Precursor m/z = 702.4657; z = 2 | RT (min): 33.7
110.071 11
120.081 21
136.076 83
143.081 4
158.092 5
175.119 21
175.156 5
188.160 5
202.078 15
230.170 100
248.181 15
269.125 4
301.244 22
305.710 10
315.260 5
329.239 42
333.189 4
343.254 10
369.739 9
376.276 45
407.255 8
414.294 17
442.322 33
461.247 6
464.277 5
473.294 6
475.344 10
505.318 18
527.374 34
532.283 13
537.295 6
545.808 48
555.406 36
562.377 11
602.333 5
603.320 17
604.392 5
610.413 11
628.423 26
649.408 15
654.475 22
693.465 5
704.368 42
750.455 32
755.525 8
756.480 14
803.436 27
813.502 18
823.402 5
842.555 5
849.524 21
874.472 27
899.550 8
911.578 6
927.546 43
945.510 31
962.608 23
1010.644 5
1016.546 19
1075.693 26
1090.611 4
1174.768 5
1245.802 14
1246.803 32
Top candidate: (+229.16)-VILVTSSVK(+229.16)
Chance of being right: 99%
Other possibilities: none found
Mods: a TMT 6/10/11-plex tag on the N-terminus and a TMT 6/10/11-plex tag on K9; Formula: C59[13C]8H120N12[15N]2O17; Theoretical neutral mass: 1402.9165 Da; Intensity explained: 39%; Backbone bonds with an ion: 8 of 8; Protein: non-specific protein-tyrosine kinase (EU348_16755, A0A411DQV5); Location: 574-582; Neutral mass: 1402.917 Da; Stretches of unproven order: none
Ions assigned: 230.170 -> whole tag; 301.244 -> a1; 329.239 -> b1; 376.276 -> y1; 442.322 -> b2; 473.294 -> y7-NH3++; 475.344 -> y2; 555.406 -> b3; 562.377 -> y3; 649.408 -> y4; 654.475 -> b4; 693.465 -> precursor-H2O++; 750.455 -> y5; 755.525 -> b5; 842.555 -> b6; 849.524 -> y6; 911.578 -> b7-H2O; 962.608 -> y7; 1010.644 -> b8-H2O; 1075.693 -> y8

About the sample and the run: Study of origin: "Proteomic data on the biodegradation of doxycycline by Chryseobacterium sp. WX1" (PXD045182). The sample under study is from Chryseobacterium sp. P567. Recorded for this sample: strain: WX1; material: cells; time: 24 h; medium: doxycycline degradation medium. Protease: trypsin. The spectra come from Orbitrap Exploris 480, and fragmentation was by HCD.